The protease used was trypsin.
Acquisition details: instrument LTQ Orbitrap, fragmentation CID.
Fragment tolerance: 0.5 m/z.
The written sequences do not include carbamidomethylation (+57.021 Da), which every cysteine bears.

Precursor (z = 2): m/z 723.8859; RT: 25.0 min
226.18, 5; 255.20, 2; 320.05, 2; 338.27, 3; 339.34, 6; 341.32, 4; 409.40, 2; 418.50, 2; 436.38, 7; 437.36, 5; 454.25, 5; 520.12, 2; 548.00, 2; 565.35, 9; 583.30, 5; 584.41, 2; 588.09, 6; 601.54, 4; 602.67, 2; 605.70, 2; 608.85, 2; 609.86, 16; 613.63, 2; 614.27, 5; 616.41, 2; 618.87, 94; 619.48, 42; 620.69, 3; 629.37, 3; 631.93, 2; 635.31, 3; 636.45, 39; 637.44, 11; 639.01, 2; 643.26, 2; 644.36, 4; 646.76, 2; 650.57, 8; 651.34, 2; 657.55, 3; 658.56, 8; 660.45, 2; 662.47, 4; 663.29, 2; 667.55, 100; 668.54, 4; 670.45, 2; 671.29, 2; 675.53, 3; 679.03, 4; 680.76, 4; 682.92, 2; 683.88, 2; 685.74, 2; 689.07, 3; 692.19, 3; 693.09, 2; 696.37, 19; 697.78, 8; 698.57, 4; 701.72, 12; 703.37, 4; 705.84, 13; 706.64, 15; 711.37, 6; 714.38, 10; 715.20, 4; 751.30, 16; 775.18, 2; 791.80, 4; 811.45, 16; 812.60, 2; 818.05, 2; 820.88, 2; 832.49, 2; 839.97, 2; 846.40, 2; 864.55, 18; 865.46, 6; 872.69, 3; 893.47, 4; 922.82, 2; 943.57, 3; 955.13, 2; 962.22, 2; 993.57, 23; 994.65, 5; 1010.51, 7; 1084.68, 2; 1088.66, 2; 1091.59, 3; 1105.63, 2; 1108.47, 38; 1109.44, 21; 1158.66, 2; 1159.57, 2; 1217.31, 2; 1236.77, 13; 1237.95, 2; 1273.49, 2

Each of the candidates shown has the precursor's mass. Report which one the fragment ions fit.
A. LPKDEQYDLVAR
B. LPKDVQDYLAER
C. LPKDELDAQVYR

Option C. Matching b and y ions: 13 for A, 10 for B and 17 for C.

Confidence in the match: confident
Fragment matches:
338.27,y2
339.34,b3
436.38,b4-18
454.25,b4
565.35,y4 or b5-18
583.30,b5
584.41,b5 isotope
609.86,y10-18^2+
618.87,y10^2+
636.45,y5
637.44,y5 isotope
667.55,y11^2+
696.37,b6
751.30,y6
811.45,b7
812.60,b7 isotope
846.40,y7-18
864.55,y7
993.57,y8
994.65,y8 isotope
1010.51,b9
1108.47,y9
1109.44,y9 isotope
1236.77,y10
1237.95,y10 isotope